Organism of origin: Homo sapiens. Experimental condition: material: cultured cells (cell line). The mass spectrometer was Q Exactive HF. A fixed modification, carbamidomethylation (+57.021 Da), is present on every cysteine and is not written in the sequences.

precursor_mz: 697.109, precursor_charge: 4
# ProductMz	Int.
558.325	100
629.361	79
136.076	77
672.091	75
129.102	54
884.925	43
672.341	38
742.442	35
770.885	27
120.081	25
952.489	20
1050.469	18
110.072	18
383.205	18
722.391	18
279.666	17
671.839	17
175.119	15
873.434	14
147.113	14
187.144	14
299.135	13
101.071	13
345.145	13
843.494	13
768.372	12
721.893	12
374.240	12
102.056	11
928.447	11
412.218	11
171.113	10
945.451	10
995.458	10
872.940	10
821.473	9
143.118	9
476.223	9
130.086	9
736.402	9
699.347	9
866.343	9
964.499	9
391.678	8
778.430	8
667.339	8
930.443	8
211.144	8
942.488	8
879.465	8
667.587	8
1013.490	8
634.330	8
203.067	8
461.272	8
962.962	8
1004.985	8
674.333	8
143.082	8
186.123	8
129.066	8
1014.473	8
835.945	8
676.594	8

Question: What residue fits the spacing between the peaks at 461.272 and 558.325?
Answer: Peak-to-peak difference 97.053; matches proline (P), residue mass 97.053.

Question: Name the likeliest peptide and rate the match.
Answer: GKQS[Phospho]PPGPGKAPLTSGIDSSTLAPSNLK, probability 0.98

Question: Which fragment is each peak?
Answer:
  558.325 y5
  629.361 y6
  129.102 y1-H2O
  884.925 b18 2+
  742.442 y7
  770.885 b16 2+
  383.205 b4-H3PO4
  722.391 b16-H3PO4 2+ 13C
  279.666 y5 2+
  147.113 y1
  299.135 internal-PSN
  101.071 immonium Q
  843.494 y8
  721.893 b16-H3PO4 2+
  374.240 y3
  928.447 b19 2+
  412.218 internal-PSNL
  171.113 internal-GI
  143.118 internal-GI-CO
  130.086 y1-NH3
  778.430 b17-H3PO4 2+
  211.144 internal-PL
  879.465 b19-H3PO4 2+
  1013.490 b21-H2O 2+
  634.330 b7-H3PO4
  203.067 internal-DS
  461.272 y4
  962.962 b20-H2O 2+
  186.123 b2
  1014.473 b10
  835.945 b18-H3PO4 2+

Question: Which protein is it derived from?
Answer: Zinc finger protein 217 (ZNF217, O75362), residues 792 to 819.